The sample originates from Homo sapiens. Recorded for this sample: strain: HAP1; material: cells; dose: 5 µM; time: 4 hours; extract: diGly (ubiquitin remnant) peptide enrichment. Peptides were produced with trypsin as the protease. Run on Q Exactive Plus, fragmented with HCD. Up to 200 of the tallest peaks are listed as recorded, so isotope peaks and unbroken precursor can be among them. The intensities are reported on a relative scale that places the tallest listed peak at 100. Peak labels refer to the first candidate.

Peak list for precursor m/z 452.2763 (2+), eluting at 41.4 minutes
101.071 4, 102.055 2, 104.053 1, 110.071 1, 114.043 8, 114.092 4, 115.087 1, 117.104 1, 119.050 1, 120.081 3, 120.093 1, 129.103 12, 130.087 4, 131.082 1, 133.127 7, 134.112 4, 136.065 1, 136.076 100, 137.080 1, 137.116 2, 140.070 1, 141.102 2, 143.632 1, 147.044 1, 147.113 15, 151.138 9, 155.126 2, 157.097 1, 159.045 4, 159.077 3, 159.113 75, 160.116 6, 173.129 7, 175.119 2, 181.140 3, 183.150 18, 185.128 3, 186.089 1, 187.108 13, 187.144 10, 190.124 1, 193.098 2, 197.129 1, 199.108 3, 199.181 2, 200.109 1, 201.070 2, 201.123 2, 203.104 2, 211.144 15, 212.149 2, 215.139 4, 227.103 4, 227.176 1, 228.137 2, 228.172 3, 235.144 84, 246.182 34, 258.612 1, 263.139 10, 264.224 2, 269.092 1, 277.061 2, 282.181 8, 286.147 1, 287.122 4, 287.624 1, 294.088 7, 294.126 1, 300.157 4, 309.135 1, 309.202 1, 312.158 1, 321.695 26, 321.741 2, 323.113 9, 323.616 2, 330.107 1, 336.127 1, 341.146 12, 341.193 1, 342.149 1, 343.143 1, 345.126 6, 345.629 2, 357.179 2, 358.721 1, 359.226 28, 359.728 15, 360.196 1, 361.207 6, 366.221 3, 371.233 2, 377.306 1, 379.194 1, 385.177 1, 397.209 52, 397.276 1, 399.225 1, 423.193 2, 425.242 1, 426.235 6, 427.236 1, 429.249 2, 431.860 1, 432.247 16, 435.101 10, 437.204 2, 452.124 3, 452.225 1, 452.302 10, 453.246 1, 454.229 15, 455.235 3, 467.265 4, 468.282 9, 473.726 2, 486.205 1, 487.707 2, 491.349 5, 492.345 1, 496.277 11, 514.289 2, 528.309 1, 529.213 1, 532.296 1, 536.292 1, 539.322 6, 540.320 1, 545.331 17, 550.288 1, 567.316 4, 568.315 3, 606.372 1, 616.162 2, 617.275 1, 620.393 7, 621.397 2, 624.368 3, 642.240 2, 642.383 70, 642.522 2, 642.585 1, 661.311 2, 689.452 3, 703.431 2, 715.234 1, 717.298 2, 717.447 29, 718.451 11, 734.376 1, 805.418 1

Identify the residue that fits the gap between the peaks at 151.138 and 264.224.
Subtraction gives 113.086, which matches the residue mass of leucine or isoleucine (L/I) (113.084).

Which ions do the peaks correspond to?
- a(2), 159.113
- y(4)^2+, 246.182
- y(6), 717.447
- y(6)^2+, 359.226
- int(PENL), 454.229
- y(6)^2+ 13C, 359.728
- b(2), 187.108
- int(PEN), 341.146
- y(6) 13C, 718.451
- y(1), 151.138
- y(5), 620.393
- y(1)-18, 133.127
- a(2) 13C, 160.116
- y(4), 491.349
- int(PENLL), 567.316
- y(1)-17, 134.112
- int(PENLL) 13C, 568.315
- int(PENL) 13C, 455.235
- immonium E, 102.055
- y(5) 13C, 621.397
- y(2), 264.224
- int(ENL), 357.179
- int(PEN) 13C, 342.149
- y(3), 377.306

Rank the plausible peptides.
1. SVPENLLK[Label:2H(4)] (prob. 0.99)